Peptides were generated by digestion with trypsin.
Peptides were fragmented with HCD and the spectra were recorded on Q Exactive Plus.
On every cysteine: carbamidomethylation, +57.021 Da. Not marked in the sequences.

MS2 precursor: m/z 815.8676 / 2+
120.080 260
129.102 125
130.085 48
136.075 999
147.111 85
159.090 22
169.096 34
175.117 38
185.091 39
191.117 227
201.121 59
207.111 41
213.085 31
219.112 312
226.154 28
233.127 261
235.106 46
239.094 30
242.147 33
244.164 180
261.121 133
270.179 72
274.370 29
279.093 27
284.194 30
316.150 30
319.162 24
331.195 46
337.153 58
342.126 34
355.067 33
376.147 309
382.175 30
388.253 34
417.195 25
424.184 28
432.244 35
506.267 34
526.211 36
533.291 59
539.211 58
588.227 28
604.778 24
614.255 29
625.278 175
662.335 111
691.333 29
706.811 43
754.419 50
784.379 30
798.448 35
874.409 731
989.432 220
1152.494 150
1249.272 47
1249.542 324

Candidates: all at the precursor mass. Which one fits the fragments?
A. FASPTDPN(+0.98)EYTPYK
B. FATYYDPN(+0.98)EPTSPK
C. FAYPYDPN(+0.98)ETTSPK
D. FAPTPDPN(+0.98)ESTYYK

C, namely FAYPYDPN(+0.98)ETTSPK.

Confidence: confident
Peak assignments: 120.08 imm(F), 129.10 y1-H2O, 130.09 y1-NH3, 136.08 imm(Y), 147.11 y1, 185.09 SP internal, 191.12 a2, 207.11 AY-CO internal, 213.09 DP internal, 219.11 b2, 226.15 y2-H2O, 233.13 YP-CO internal, 235.11 AY internal, 244.16 y2, 261.12 YP internal, 279.09 YD internal, 331.20 y3, 342.13 PN(+0.98)E internal, 376.15 PYD internal, 382.18 b3, 424.18 YPY internal, 432.24 y4, 533.29 y5, 539.21 YPYD internal, 588.23 PYDPN(+0.98) internal, 625.28 y11++, 662.34 y6, 706.81 y12++, 874.41 y8, 989.43 y9, 1152.49 y10, 1249.54 y11